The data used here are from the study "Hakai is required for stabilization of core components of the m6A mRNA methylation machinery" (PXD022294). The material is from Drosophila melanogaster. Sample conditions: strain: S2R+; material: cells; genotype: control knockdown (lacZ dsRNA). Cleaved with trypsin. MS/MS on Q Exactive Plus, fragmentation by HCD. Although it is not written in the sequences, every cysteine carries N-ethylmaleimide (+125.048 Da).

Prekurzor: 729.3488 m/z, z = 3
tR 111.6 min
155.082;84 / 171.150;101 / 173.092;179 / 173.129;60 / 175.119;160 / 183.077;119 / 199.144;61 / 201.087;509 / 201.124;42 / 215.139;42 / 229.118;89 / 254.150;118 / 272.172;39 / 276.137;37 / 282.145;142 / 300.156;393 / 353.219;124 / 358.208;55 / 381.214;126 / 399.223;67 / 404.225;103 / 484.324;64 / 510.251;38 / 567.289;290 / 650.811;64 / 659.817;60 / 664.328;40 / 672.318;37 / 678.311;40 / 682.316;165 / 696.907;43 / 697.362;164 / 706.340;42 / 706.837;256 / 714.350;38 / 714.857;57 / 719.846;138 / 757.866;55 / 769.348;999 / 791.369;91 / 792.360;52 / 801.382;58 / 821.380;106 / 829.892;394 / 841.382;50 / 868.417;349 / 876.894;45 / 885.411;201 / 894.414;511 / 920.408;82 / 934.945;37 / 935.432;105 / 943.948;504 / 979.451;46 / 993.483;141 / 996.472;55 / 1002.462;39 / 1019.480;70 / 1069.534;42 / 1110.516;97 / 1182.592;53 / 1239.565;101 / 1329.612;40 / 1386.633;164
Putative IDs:
* EAVVEGSKFENQVSDYTQR | 0.99
Modifications: none
Mass error: -1.9 ppm
Explained intensity: 77%
Backbone bonds with an ion: 16 of 18
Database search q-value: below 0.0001
Species: Drosophila melanogaster
Order not shown by the fragments: E1-A2, T17-Q18
Explained peaks: 171.150 [internal VV-28], 173.092 [a(2)], 175.119 [y(1)], 183.077 [b(2)-18], 199.144 [internal VV], 201.087 [b(2)], 201.124 [internal VE-28], 229.118 [internal VE], 282.145 [b(3)-18], 300.156 [b(3)], 381.214 [b(4)-18], 399.223 [b(4)], 404.225 [y(3)], 510.251 [b(5)-18], 567.289 [y(4)], 650.811 [b(12)-18(2+)], 659.817 [b(12)(2+)], 672.318 [b(7)], 682.316 [y(5)], 757.866 [y(12)(2+)], 769.348 [y(6)], 801.382 [y(13)(2+)], 821.380 [y(14)-17(2+)], 829.892 [y(14)(2+)], 868.417 [y(7)], 885.411 [y(15)-18(2+)], 894.414 [y(15)(2+)], 934.945 [y(16)-18(2+)], 935.432 [y(16)-17(2+)], 943.948 [y(16)(2+)], 979.451 [y(8)-17], 993.483 [y(17)(2+)], 996.472 [y(8)], 1110.516 [y(9)], 1239.565 [y(10)], 1386.633 [y(11)]